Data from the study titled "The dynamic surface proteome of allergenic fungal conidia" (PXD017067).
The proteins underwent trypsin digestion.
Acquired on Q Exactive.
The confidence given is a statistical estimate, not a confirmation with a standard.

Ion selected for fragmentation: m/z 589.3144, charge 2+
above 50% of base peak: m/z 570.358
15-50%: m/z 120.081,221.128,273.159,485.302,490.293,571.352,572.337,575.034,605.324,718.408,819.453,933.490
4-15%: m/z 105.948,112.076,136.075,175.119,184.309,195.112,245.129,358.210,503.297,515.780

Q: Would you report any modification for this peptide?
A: The answer is no.

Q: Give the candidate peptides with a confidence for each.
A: FPNTLDTTIR
Certainty: 99%

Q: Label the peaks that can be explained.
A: y1 = 175.119, y4 = 490.293, y5 = 605.324, y6 = 718.408, y7 = 819.453, y8 = 933.490, y9++ = 515.780, b2 = 245.129, Imm-F = 120.081

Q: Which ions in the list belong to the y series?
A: y1, y4, y5, y6, y7, y8 and y9.

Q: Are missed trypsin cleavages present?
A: No missed cleavages.